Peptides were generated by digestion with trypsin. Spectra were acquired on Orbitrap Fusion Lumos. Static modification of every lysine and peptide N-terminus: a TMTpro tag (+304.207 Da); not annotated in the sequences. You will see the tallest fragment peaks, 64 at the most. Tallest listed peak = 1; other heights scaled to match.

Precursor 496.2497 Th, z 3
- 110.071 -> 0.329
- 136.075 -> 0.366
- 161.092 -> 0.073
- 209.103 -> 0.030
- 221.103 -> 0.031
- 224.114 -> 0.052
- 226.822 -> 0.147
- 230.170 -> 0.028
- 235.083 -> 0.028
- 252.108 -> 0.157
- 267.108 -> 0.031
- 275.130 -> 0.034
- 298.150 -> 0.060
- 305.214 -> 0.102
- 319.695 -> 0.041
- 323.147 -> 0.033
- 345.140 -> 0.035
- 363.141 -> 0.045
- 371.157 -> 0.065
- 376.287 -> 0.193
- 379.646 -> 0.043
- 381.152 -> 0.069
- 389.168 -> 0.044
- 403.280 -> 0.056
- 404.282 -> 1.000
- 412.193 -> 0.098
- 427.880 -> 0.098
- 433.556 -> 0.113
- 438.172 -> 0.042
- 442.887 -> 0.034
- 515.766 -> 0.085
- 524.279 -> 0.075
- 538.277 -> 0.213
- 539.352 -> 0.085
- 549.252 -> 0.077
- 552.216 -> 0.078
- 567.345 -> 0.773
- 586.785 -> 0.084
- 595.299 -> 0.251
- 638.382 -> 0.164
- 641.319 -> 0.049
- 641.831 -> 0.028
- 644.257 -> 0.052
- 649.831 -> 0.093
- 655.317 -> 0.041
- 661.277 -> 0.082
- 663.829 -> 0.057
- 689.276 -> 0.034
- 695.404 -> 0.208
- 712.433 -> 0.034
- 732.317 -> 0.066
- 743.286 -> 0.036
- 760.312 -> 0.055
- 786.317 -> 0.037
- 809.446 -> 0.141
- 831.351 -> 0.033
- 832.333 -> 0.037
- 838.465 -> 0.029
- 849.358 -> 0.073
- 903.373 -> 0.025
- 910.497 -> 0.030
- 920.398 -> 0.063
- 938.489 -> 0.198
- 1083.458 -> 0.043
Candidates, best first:
#1 VYAGNEHNHAA [0.99]
Elemental formula: C58[13C]7H96N18[15N]2O20 | Monoisotopic mass: 1485.7285 Da | Matched intensity: 78% | Cleavages seen: 9 of 10 | Stretches of unproven order: none
Annotation: 404.282 [b1], 567.345 [b2], 136.075 [imm Y], 110.071 [imm H], 595.299 [b8 2+], 538.277 [b7 2+], 695.404 [b4], 938.489 [b6], 376.287 [a1], 638.382 [b3], 252.108 [int HN], 809.446 [b5], 305.214 [tag ion], 412.193 [y4], 539.352 [a2], 586.785 [b8-NH3 2+], 549.252 [y5], 849.358 [y8], 161.092 [y2], 381.152 [int NEH], 920.398 [y9], 298.150 [y3], 663.829 [b9 2+], 224.114 [int HN-CO], 363.141 [int NEH-H2O], 389.168 [int HNH], 1083.458 [y10], 438.172 [int GNEH], 655.317 [b9-NH3 2+], 832.333 [y8-NH3], 275.130 [y5 2+], 831.351 [y8-H2O], 323.147 [int NHA], 267.108 [int EH], 209.103 [int HA], 910.497 [a6], 903.373 [y9-NH3]